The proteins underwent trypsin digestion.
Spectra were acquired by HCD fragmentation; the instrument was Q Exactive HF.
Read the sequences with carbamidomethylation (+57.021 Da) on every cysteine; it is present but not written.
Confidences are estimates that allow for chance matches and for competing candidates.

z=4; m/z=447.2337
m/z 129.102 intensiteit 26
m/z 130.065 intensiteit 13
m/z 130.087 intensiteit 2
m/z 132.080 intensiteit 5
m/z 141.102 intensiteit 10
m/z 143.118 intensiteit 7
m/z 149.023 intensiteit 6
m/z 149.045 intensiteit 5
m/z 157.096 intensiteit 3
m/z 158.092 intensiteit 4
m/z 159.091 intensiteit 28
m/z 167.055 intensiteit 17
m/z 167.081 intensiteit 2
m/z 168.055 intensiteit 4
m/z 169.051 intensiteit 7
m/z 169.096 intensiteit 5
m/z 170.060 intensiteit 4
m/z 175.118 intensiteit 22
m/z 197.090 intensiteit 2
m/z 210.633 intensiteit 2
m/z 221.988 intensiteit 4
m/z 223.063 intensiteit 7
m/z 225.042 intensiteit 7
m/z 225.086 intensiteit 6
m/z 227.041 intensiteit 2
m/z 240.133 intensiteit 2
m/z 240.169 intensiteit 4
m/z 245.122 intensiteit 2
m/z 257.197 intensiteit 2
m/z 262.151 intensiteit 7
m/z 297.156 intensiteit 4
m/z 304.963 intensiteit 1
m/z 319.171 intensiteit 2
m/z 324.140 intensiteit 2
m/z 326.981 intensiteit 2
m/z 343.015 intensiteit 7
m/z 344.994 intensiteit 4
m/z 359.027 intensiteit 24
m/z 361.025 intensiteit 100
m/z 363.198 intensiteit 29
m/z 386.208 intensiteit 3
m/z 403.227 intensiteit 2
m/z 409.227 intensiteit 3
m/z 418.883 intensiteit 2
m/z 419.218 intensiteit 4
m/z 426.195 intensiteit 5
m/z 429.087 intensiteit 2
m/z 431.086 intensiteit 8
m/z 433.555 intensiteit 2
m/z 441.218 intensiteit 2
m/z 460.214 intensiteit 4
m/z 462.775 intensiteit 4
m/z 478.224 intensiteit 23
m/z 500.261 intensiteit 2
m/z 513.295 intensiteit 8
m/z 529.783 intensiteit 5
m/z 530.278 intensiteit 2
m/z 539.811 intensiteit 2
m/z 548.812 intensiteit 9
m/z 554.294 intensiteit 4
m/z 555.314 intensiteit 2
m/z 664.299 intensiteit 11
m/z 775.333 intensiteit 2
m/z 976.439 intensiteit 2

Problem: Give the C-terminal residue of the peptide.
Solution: That is arginine (R).

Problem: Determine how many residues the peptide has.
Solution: It has 15 residues.

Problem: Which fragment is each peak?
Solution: 175.118 = y1; 262.151 = y2; 363.198 = y3; 478.224 = y4; 664.299 = y5; 976.439 = y8; 257.197 = b2; 129.102 = b2^2; 158.092 = y1-NH3; 245.122 = y2-NH3; 460.214 = y4-H2O; 324.140 = y5-NH3^2; 775.333 = y6-NH3; 240.169 = b2-NH3; 297.156 = internal PAQ; 426.195 = internal PAQE; 554.294 = internal PAQEK; 159.091 = imm. W

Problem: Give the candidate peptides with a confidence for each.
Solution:
- KKPAQEKPSQWDTSR (confident, 99%)

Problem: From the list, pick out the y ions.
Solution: y1, y2, y3, y4, y5 and y8.

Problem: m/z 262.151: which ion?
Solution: You are looking at y2 at m/z 262.151, which corresponds to the last 2 residues (SR), charge 1+.

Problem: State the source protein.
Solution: Predicted gene 4779 (Gm4779, A0A1B0GR91), residues 356 to 370.

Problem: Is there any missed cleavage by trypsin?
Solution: 1 missed: after K1.